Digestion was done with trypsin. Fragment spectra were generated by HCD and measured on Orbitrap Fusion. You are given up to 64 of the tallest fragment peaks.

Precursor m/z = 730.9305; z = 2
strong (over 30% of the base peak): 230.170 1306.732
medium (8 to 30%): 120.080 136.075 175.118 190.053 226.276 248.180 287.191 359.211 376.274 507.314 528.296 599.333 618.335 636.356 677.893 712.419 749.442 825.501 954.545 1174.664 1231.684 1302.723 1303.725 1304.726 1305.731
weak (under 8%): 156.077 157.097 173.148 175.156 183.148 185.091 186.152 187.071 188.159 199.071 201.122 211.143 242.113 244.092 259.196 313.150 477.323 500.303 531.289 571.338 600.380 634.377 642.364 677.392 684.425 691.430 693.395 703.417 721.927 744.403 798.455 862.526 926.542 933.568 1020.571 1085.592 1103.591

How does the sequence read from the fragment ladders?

The precursor appears at m/z 730.9305 with charge 2+; its neutral mass is 1459.846 Da.

The y series is read from the C-terminus and starts from water plus a proton (19.018):
y1 376.274: +357.256 = K(+229.16)
y2 507.314: +131.040 = M
y3 636.356: +129.042 = E
y4 749.442: +113.086 = L/I
y5 862.526: +113.084 = L/I
y6 933.568: +71.042 = A
y(n) 1174.664: +241.096 = a gap of unknown composition
Delta mass, final y ion to intact peptide (MH+): 286.19 = G with the terminal +229.16

b ladder as read from the N-terminus, with a proton (1.007) as the base:
b1 287.191: +286.184 = G with the terminal +229.16
b(n) 528.296: +241.105 = a gap of unknown composition
b(n) 599.333: +71.037 = A
b(n) 712.419: +113.086 = L/I
b(n) 825.501: +113.082 = L/I
b(n) 954.545: +129.044 = E
b(n) 1085.592: +131.047 = M
Between the last b ion and the whole peptide (MH+ - H2O): 357.25 = K(+229.16)

Sequence with mass gaps: (+229.16)-G[gap 241.105]ALLEMK(+229.16). Any L could be I.

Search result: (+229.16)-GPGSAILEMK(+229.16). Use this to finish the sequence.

241.105: PGS, 241.106 by calculation
Calculated mass 1459.847 Da; observed 1459.846 Da.

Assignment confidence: 99%
Identified fragments:
intact tag 230.170
int. PGS 242.113
a1 259.196
b1 287.191
int. PGSA 313.150
y1 376.274
a4 500.303
y2 507.314
b4 528.296
a5 571.338
b5 599.333
y3 636.356
a6 684.425
b6 712.419
prec-H2O++ 721.927
y4 749.442
b7 825.501
y5 862.526
y6 933.568
b8 954.545
b9 1085.592
y9 1174.664